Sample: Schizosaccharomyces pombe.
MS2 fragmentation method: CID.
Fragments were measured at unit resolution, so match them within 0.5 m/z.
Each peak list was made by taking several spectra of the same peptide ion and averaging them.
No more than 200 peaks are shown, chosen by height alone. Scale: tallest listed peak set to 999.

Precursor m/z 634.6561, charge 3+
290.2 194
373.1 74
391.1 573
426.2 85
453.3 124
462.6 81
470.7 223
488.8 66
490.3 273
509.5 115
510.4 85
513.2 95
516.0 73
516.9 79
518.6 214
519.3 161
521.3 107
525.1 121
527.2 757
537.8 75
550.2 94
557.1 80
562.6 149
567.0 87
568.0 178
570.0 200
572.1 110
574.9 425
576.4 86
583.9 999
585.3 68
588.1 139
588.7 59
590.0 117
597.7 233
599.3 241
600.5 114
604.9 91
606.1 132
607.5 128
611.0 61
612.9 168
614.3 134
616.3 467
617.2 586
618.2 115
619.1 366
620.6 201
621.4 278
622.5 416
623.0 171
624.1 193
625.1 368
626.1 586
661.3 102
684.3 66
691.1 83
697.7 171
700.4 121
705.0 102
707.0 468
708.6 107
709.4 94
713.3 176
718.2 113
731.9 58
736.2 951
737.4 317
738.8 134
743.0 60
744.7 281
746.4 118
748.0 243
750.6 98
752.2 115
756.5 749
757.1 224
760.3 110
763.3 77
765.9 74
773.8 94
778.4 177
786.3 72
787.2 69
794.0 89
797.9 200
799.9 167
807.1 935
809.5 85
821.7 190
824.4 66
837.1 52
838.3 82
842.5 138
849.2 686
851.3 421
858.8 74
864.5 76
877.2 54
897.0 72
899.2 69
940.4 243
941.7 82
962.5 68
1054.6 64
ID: LHQATNFGAILDMVTDR
Confidence: firm, 99%
Could also be: none
Mods: none
Molecular formula: C82H132N24O26S
Theoretical neutral mass: 1900.9465 Da
Bond coverage: 9 of 16
Protein's organism: Schizosaccharomyces pombe
Order not shown by the fragments: L1-N6, F7-A9
Explained peaks: 290.2 (y2), 373.1 (y3-H2O), 391.1 (y3), 470.7 (b9(2+)), 490.3 (y4), 527.2 (b10(2+)), 574.9 (b11-H2O(2+)), 583.9 (b11(2+)), 619.1 (y11(2+)), 621.4 (y5), 707.0 (b13(2+)), 736.2 (y6), 756.5 (b14(2+)), 807.1 (b15(2+)), 849.2 (y7), 864.5 (b16(2+)), 940.4 (b9), 962.5 (y8)